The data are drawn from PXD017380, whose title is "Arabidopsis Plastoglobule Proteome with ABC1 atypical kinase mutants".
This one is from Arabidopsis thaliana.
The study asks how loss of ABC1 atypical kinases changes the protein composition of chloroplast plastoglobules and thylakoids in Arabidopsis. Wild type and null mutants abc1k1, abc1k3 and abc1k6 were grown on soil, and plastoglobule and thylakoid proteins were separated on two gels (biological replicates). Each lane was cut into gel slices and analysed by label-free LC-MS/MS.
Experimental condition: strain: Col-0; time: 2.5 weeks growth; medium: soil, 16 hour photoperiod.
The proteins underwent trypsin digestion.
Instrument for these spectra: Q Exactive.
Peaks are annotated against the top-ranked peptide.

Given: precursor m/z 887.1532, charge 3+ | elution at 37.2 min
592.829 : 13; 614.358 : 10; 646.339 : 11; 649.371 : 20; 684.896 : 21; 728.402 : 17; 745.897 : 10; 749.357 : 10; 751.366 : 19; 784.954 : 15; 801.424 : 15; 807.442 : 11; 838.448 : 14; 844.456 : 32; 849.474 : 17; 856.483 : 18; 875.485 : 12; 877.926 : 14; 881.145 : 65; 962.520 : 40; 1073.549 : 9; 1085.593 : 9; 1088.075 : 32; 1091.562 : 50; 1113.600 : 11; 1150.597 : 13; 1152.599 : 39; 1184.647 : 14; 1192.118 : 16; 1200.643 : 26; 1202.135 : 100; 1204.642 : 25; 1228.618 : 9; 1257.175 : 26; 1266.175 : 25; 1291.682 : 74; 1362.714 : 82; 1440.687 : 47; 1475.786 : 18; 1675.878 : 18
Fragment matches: {"y(10)": 1204.642, "y(11) +S": 1291.682, "y(11)^2": 646.339, "y(12) +A": 1362.714, "y(14)^2 +GA": 745.897, "y(23)^2": 1266.175, "y(23)^3": 844.456, "b(12)^2": 649.371, "b(13)^2 +A": 684.896, "b(14)^2 +S": 728.402, "y(22)-18^2": 1200.643, "y(23)-18^2": 1257.175, "p-18^3": 881.145}
Proposed sequence: KISLMEKPELGAASVLNQW(+3.99)EKAGR (35%)
Precursor neutral mass: 2658.438 Da